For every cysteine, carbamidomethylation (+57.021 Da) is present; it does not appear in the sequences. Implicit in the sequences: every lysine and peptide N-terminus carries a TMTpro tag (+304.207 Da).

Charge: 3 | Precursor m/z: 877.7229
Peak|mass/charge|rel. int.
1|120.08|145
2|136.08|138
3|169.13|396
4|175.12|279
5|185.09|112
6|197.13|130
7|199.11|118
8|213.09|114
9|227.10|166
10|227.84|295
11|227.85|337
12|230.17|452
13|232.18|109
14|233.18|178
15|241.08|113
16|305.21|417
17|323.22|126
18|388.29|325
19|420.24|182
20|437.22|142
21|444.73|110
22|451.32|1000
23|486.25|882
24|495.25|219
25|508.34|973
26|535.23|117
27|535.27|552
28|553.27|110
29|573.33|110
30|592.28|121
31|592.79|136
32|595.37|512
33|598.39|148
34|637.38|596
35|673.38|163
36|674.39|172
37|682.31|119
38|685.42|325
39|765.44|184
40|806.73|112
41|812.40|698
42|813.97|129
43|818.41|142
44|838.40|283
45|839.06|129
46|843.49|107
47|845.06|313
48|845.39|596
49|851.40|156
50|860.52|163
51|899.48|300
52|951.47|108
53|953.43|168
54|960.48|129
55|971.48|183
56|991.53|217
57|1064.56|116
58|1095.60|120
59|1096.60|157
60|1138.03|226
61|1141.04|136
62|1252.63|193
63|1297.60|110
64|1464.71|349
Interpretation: DDQRS[Phospho]T[Phospho]PDSTYSESFK, 98%
Modifications: phosphorylation on S5 and phosphorylation on T6 | Precursor error: +1.3 ppm | Protein: Grainyhead-like protein 2 homolog (GRHL2, Q6ISB3)
What each peak is:
m/z 451.32: y1
m/z 598.39: y2
m/z 685.42: y3
m/z 1064.56: y6
m/z 1252.63: y8
m/z 1464.71: y10
m/z 420.24: b1
m/z 535.27: b2
m/z 444.73: b5-H3PO4 2+
m/z 535.23: b6-H3PO4 2+
m/z 845.06: p-H3PO4 3+
m/z 120.08: imm(F)
m/z 136.08: imm(Y)
m/z 305.21: whole tag
m/z 845.39: p-H3PO4 3+ iso1

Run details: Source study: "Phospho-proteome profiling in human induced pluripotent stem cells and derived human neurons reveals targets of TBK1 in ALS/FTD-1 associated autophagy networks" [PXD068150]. The sample under study is from Homo sapiens. Conditions of this sample: method: TMTpro 18-plex, Orbitrap HCD MS2. Proteolytic enzyme: trypsin. The experiment used HCD for fragmentation.